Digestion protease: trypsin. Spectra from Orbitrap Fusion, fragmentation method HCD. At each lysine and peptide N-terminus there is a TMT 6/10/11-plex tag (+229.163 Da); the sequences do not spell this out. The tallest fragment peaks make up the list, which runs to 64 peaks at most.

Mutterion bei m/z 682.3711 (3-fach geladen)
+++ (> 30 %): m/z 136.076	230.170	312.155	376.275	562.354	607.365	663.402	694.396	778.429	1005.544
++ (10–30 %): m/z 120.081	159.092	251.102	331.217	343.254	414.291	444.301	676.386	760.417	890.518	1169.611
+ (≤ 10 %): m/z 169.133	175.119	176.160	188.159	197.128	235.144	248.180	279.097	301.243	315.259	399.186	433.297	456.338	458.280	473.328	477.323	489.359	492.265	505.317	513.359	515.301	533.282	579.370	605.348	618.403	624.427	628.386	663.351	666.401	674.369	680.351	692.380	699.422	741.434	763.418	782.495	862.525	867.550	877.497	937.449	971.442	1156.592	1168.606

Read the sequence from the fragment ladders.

Precursor record: m/z 682.3711 | charge 3+ | neutral mass 2044.091 Da.

y-ion ladder, read starting at the C-terminus, from H2O plus a proton (19.018):
y1 376.275: +357.257 = K(+229.16)
y2 562.354: +186.079 = W
y3 663.402: +101.048 = T
y4 778.429: +115.027 = D
y5 877.497: +99.068 = V
Intact peptide (MH+) less the final y ion: 1167.60 = residues left unassigned

Start at 1.007 (a proton) and follow the b series from the N-terminus:
b1 331.217: +330.210 = T with the terminal +229.16
b2 444.301: +113.084 = L/I
b3 607.365: +163.064 = Y
b4 694.396: +87.031 = S
b6 890.518: +196.122 = a gap that may be P + V (this step gives no order)
b7 1005.544: +115.026 = D
b8 1168.606: +163.062 = Y

That gives TLYS<196.122>DYVDTWK; these steps do not settle the rest. Leu and Ile weigh the same, so both are written L.

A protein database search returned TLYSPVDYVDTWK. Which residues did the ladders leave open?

196.122 = PV (calculated 196.121)
Total: 2044.092 Da calculated, 2044.091 Da from the precursor.

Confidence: high, 99%
Ion assignments: y1 (376.275), b4 (694.396), cleaved tag (230.170), b7 (1005.544), imm. Y (136.076), y4 (778.429), y2 (562.354), b3 (607.365), internal PVD (312.155), y3 (663.402), b2 (444.301), b4-H2O (676.386), b1 (331.217), imm. W (159.092), internal YS (251.102), b6 (890.518), y4-H2O (760.417), b8 isotope (1169.611), b8 (1168.606), y5 (877.497), a4 (666.401), internal PV-CO (169.133), internal SPVD (399.186), internal PV (197.128), internal DY (279.097), a3 (579.370), a6 (862.525)